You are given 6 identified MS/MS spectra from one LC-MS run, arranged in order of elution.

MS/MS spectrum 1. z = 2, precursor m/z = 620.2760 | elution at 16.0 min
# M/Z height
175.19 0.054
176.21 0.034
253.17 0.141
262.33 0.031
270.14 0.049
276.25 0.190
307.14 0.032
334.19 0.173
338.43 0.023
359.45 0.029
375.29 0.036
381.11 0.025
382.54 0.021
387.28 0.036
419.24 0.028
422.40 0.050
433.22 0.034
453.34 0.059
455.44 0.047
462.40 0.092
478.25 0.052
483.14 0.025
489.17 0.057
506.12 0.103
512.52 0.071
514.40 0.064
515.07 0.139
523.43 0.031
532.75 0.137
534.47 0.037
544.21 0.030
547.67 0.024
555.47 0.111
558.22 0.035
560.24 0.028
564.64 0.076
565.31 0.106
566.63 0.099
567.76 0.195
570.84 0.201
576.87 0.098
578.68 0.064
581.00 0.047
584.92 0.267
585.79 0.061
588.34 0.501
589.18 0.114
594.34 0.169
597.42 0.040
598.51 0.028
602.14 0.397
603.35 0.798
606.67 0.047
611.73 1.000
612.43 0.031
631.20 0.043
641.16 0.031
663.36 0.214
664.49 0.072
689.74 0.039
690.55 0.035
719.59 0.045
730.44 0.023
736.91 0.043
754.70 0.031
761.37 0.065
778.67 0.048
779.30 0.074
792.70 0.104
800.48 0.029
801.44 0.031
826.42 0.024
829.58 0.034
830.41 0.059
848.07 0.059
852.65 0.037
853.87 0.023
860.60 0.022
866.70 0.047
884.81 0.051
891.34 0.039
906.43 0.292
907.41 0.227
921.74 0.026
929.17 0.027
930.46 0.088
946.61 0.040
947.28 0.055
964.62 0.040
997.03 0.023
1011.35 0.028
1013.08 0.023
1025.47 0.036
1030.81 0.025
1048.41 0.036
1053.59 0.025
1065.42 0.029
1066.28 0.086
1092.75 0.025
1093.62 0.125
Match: WM[Oxidation]NESNSVTR, probability 0.98
Precursor error: +2.0 ppm
Neutral mass: 1238.537 Da
Stretches of unproven order: N3-E4, S5-N6
Peak labels:
ion	m/z
prec-H2O++	611.73
y8	906.43
y6	663.36
y2	276.25
b2	334.19
y4	462.40
b6-NH3	761.37
y1	175.19
y3	375.29
b9-NH3	1048.41
b9	1065.42
b4-NH3	560.24
y9	1053.59

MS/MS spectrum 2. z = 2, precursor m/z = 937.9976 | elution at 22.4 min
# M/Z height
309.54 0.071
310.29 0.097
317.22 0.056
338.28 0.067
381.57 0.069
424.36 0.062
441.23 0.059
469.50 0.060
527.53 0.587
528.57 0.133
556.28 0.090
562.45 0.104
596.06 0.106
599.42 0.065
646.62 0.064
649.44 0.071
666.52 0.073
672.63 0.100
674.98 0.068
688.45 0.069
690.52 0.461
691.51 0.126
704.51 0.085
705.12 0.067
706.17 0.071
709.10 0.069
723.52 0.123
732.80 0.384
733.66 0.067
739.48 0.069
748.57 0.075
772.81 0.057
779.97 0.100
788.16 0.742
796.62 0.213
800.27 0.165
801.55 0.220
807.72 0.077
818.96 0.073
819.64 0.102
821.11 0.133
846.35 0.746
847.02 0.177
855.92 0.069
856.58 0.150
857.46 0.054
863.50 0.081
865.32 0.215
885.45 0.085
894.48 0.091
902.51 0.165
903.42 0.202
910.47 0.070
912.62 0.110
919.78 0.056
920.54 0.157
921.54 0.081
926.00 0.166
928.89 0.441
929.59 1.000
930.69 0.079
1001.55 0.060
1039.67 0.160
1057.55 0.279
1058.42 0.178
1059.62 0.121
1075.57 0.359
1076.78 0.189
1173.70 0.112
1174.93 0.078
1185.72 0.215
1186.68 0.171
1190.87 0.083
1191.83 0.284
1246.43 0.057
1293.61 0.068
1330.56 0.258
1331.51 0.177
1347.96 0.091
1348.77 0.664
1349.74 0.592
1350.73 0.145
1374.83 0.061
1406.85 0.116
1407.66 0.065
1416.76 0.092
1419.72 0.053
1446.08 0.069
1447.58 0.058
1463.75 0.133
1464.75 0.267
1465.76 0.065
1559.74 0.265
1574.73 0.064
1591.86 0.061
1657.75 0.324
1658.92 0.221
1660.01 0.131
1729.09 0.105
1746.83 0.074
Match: AIVQGSEDQEKYPIVAK, probability 0.99
Precursor error: +1.1 ppm
Neutral mass: 1873.981 Da
Stretches of unproven order: Q9-E10, P13-I14
Peak labels:
ion	m/z
y15++	846.35
b12	1348.77
b12 iso1	1349.74
y5	527.53
y6	690.52
prec-H2O++	928.89
y13++	732.80
y9	1075.57
b15	1657.75
b10	1057.55
b15 iso1	1658.92
y7-NH3	801.55
b16++	865.32
b11	1185.72
y14++	796.62
b10 iso1	1058.42
b11 iso1	1186.68
y16++	902.51
b10-H2O	1039.67
y13	1463.75
y5 iso1	528.57
y6 iso1	691.51
b13++ or y13-H2O++	723.52
y12	1406.85
y10-NH3	1173.70
y10++	596.06
b16	1729.09
b14++	779.97
y6-H2O	672.63
b6	556.28
y10	1190.87
b9-H2O	910.47
y12 iso1	1407.66
y14-NH3	1574.73
y14	1591.86
b5	469.50
y3	317.22

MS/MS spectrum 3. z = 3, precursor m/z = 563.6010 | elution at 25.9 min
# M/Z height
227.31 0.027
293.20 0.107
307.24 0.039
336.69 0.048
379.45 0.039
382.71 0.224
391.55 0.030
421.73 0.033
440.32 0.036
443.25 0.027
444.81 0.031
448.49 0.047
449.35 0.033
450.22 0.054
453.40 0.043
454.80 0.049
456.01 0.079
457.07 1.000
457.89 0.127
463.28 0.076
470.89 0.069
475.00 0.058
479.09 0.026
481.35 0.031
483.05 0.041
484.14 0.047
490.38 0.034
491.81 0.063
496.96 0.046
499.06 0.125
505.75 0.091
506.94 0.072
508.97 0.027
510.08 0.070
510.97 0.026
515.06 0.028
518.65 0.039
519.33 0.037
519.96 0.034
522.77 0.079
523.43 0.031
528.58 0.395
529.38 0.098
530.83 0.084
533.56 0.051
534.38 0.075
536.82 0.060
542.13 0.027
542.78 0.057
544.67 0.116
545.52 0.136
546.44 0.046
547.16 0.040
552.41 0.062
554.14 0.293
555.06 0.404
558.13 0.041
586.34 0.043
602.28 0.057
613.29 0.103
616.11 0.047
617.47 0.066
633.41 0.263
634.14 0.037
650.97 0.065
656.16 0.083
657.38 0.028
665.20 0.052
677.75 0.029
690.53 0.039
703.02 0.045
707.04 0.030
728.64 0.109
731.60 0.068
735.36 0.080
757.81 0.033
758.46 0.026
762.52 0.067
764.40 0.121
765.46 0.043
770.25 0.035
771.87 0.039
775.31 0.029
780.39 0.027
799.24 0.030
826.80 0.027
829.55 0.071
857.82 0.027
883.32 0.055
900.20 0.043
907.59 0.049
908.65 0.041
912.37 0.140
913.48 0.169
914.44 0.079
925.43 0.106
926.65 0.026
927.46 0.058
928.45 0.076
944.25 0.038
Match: LPSGYVM[Oxidation]YEANDVSK, probability 0.90
Precursor error: +2.9 ppm
Neutral mass: 1687.781 Da
Stretches of unproven order: L1-V6, A10-V13, S14-K15
Peak labels:
ion	m/z
b10-H2O++	555.06
b9++	528.58
y6	633.41
b7++	382.71
b7	764.40
b13++	728.64
y8	925.43
b6	617.47
b8	927.46
b7 iso1	765.46

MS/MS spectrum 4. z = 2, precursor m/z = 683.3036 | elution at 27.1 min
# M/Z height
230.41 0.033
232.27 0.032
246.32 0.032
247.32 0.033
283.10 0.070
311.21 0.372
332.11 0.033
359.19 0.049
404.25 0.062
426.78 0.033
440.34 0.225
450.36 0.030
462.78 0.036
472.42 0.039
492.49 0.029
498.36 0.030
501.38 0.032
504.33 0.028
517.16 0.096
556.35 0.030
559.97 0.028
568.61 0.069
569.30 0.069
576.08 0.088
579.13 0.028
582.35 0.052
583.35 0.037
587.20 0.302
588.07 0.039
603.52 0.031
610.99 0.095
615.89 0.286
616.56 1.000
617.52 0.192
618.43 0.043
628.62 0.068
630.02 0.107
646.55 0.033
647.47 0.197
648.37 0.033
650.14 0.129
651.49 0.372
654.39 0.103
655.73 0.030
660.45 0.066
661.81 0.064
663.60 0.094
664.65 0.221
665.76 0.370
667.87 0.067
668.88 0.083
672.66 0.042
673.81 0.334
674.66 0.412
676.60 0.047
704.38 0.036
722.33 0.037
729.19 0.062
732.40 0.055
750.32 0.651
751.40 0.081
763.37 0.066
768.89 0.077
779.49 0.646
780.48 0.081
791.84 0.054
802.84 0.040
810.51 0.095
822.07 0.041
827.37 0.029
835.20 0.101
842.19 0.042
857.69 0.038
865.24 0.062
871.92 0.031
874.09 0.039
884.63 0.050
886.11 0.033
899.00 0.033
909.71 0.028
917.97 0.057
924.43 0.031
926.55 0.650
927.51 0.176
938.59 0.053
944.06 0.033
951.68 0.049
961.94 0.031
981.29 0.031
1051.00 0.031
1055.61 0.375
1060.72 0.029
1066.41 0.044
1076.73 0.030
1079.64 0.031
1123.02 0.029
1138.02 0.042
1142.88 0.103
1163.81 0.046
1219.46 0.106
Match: M[Oxidation]YEFYPDGTVK, probability 0.99
Precursor error: -2.3 ppm
Neutral mass: 1364.593 Da
Stretches of unproven order: M1-Y2, P6-D7, G8-T9
Peak labels:
ion	m/z
y6	616.56
b5	750.32
y8	926.55
y7	779.49
prec-H2O++	674.66
y9	1055.61
b2	311.21
b4	587.20
b3	440.34
y6 iso1	617.52
y8 iso1	927.51
b10	1219.46
b5 iso1	751.40
y7 iso1	780.48
a2	283.10
b4-H2O	569.30
y4	404.25
b5-H2O	732.40
b4 iso1	588.07
y2	246.32
y5-H2O	501.38

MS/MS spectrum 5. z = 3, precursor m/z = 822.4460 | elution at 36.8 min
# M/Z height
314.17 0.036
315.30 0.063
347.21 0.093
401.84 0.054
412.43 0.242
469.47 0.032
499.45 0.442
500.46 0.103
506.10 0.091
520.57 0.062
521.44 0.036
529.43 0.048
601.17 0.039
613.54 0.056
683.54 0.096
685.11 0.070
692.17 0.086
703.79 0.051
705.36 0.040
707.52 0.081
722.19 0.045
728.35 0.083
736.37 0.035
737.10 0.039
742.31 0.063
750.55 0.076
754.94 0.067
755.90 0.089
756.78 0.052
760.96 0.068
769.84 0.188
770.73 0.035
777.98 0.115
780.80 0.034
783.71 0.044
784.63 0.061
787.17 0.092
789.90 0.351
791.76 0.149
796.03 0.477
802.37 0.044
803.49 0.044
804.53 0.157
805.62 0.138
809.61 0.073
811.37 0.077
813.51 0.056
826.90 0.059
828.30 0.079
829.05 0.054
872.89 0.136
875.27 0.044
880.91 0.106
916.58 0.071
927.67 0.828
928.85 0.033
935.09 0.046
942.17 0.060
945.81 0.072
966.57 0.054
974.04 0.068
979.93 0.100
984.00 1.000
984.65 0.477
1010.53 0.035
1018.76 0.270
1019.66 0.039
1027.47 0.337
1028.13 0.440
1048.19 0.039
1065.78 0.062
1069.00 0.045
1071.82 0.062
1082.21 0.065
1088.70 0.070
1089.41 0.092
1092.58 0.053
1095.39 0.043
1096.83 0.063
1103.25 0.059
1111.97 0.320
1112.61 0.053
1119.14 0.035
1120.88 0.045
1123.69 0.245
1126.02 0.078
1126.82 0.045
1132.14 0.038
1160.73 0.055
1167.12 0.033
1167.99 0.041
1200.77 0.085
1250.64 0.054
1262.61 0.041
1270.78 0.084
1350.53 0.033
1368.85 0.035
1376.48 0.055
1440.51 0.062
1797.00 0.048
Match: AVGYPVQNLM[Oxidation]QPVAVAQAISPAPK, probability 0.90
Precursor error: +0.5 ppm
Neutral mass: 2464.316 Da
Stretches of unproven order: A1-V13, A14-A16, P23-K24
Peak labels:
ion	m/z
b19++	984.00
b18++	927.67
y5	499.45
b20++	1027.47
b22++	1111.97
b20-H2O++	1018.76
y4	412.43
y5 iso1	500.46
y7	683.54
b11-NH3	1200.77
b13++	707.52
b16++	828.30
y3	315.30

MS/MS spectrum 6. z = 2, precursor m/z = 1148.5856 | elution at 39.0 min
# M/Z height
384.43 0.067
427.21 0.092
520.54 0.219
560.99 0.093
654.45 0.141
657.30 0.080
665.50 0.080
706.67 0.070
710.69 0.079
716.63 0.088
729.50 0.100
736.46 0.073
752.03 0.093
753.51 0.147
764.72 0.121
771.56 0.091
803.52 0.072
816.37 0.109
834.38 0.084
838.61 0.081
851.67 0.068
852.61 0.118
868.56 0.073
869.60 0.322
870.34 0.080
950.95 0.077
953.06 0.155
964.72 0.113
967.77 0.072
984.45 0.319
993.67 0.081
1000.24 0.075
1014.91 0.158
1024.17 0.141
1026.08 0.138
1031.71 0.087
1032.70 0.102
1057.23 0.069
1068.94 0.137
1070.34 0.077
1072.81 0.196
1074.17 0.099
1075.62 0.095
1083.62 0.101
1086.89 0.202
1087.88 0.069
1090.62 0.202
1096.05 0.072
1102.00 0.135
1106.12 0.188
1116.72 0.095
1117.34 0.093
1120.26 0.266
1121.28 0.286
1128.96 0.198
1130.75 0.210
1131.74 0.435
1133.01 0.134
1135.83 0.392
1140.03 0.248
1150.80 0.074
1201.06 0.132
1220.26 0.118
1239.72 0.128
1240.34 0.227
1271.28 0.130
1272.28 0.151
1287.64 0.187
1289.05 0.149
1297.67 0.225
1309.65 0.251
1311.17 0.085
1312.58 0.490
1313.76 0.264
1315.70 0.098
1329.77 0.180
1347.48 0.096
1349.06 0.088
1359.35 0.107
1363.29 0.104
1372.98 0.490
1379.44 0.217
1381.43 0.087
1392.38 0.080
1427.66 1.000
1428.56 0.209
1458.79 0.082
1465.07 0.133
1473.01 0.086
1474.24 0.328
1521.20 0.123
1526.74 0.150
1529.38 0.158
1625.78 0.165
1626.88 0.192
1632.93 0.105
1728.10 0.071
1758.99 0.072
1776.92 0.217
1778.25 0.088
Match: AIWSNVVVDPETFSSGSPLYK, probability 0.90
Precursor error: +6.2 ppm
Neutral mass: 2295.157 Da
Stretches of unproven order: A1-V6, P10-F13, G16-S17, P18-K21
Peak labels:
ion	m/z
y13	1427.66
y12	1312.58
b8	869.60
b9	984.45
y12 iso1	1313.76
y4	520.54
b17	1776.92
y13 iso1	1428.56
y15 iso1	1626.88
y15	1625.78
y14	1526.74
b7-NH3	753.51
b6-NH3	654.45
b8-NH3	852.61
b15	1632.93
b13	1458.79
y8	838.61
b17-H2O	1758.99
b8-H2O	851.67

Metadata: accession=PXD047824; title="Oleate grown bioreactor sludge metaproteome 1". The sample: organism: bioreactor sludge microbial community; material: anaerobic bioreactor sludge; treatment: oleate (C18:1); medium: oleate; extract: SDS-PAGE gel fraction, trypsin digest; method: nanoLC-MS/MS, LTQ-Orbitrap. Protease used: trypsin. Which fragmentation method? CID. Fragment masses are of low resolution, good to about 0.5 m/z.